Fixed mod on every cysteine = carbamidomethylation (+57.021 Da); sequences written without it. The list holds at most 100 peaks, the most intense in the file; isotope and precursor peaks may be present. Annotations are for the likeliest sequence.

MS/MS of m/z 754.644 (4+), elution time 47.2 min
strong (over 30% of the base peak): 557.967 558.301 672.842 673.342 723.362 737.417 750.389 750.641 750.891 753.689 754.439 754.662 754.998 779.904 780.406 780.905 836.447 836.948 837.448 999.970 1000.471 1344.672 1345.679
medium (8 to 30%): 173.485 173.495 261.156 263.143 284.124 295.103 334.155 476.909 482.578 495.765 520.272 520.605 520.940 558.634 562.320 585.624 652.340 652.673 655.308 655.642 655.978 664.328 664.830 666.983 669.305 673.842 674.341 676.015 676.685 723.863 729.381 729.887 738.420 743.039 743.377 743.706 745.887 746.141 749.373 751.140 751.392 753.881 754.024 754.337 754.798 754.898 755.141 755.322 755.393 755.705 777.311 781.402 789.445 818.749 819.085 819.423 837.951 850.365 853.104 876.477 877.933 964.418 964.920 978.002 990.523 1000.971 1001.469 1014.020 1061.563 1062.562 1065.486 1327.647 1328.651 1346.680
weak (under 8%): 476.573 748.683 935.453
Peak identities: 261.156 y3 +GGK, 562.320 y6 +TSI, 789.445 y8 +NI, 876.477 y9 +S, 990.523 y10 +N, 495.765 y10^2, 1061.563 y11 +A, 1344.672 y14 +PDA, 672.842 y14^2, 729.381 y15^2 +L, 723.362 b14^2, 482.578 b14^3, 779.904 b15^2 +L, 520.272 b15^3, 836.447 b16^2 +L, 557.967 b16^3, 978.002 b19^2 +PDA, 652.340 b19^3, 676.015 b20^3 +A, 743.039 b22^3 +NS, 818.749 b24^3 +NI, 1327.647 y14-17, 664.328 y14-17^2, 655.308 b6-17, 750.389 parent-17^4, 284.124 internal PDA, 520.605 b15^3 M+1, 520.940 b15^3 M+2, 558.301 b16^3 M+1, 558.634 b16^3 M+2, 652.673 b19^3 M+1, 664.830 y14-17^2 M+1, 673.342 y14^2 M+1, 673.842 y14^2 M+2, 674.341 y14^2 M+3, 723.863 b14^2 M+1, 729.887 y15^2 M+1, 743.377 b22^3 M+1, 743.706 b22^3 M+2, 750.641 parent-17^4 M+1, 750.891 parent-17^4 M+2, 751.140 parent-17^4 M+3, 780.406 b15^2 M+1, 780.905 b15^2 M+2, 781.402 b15^2 M+3, 819.085 b24^3 M+1, 819.423 b24^3 M+2, 836.948 b16^2 M+1, 837.448 b16^2 M+2, 837.951 b16^2 M+3, 1062.562 y11 M+1, 1328.651 y14-17 M+1, 1345.679 y14 M+1, 1346.680 y14 M+2
Shortlist: {"RTKNGDSGMLVNTALLPDAANSNITSIGGK": "almost certain"}
Calculated mass: 3014.5455 Da
Bond coverage: 9 of 29
Precursor neutral mass: 3014.547 Da
Order taken from the database: R1-A14, P17-A19, N23-I24, T25-I27, G28-K30

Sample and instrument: Proteolysis was carried out with trypsin. Instrument: Orbitrap Fusion; fragmentation: HCD.